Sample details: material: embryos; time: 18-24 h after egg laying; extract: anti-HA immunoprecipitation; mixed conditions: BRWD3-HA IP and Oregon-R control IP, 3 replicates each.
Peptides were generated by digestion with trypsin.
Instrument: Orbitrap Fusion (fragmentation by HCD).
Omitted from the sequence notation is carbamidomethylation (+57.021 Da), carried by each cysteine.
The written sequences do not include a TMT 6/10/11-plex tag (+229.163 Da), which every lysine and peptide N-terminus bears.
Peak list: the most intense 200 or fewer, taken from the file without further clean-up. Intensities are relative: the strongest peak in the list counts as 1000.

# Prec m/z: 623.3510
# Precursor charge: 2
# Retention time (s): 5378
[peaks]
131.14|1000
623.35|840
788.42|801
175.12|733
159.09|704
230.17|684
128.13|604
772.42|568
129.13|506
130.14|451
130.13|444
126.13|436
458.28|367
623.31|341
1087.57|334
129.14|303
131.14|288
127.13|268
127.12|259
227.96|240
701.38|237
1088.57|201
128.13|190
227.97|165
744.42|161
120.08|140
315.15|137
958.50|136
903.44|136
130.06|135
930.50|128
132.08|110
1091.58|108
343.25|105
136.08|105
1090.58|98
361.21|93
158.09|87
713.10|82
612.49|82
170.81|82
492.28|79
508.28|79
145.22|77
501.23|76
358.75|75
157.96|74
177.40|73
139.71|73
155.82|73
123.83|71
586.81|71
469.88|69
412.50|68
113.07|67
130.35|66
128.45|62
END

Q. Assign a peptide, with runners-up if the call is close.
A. {"LDWGAWIR": "99%"}

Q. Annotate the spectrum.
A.
* 175.12 = y1
* 788.42 = y6
* 903.44 = y7
* 343.25 = b1
* 458.28 = b2
* 701.38 = b4
* 772.42 = b5
* 958.50 = b6
* 158.09 = y1-NH3
* 744.42 = a5
* 930.50 = a6
* 623.35 = parent(2+)
* 315.15 = internal-WGA
* 159.09 = imm(W)
* 230.17 = tag ion
* 126.13 = reporter
* 127.12 = reporter
* 127.13 = reporter
* 128.13 = reporter
* 128.13 = reporter
* 129.13 = reporter
* 129.14 = reporter
* 130.13 = reporter
* 130.14 = reporter
* 131.14 = reporter
* 131.14 = reporter